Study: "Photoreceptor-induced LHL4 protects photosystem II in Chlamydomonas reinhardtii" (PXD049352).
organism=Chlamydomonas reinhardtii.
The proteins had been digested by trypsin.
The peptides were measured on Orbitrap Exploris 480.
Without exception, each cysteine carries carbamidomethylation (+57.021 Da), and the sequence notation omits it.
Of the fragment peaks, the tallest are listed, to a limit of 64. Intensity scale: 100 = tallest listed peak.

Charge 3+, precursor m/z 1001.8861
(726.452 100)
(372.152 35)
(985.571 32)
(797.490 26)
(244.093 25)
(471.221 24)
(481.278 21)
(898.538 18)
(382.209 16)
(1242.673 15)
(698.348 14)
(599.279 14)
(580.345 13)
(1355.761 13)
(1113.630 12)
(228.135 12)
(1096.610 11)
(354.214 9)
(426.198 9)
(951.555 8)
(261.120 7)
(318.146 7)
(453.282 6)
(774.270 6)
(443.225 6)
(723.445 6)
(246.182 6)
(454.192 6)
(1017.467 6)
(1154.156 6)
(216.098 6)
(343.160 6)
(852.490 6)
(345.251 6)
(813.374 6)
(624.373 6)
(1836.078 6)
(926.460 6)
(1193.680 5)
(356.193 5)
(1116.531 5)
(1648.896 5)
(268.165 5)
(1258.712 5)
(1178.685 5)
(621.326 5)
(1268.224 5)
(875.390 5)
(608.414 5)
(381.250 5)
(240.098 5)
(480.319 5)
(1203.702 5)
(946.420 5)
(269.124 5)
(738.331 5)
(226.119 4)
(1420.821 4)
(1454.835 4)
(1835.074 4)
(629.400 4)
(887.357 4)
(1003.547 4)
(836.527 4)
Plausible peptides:
1. DGAQVQVDIDKPLGLVLEQSTAPGGGLVVK, 0.99
Modifications: none | Precursor mass error: +2.5 ppm | Intensity explained: 75% | Bonds covered: 19 of 29 | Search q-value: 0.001 | Protein: Uncharacterized protein (CHLRE_12g510400v5, A8IKN8) | Residues: 40-69 | Measured neutral mass: 3002.636 Da | Specificity: one end was not made by the enzyme
Labelled peaks:
a3 216.098
int(APG) 226.119
int(QV) 228.135
b3 244.093
y2 246.182
int(PLG) 268.165
int(PGGG) 269.124
int(QVD) 343.160
y3 345.251
int(QVQ) 356.193
b4 372.152
int(PLGL) 381.250
int(PGGGL) 382.209
a5 443.225
b5-NH3 454.192
b5 471.221
int(PLGLV) 480.319
int(PGGGLV) 481.278
b6 599.279
y7 629.400
b7 698.348
y8 726.452
y9 797.490
b8 813.374
y10 898.538
b9 926.460
y11 985.571
y12-NH3 1096.610
y12 1113.630
y13 1242.673
y25-NH3^2 1258.712
y14 1355.761
y15 1454.835
b16 1648.896
y19 1835.074
y19 13C 1836.078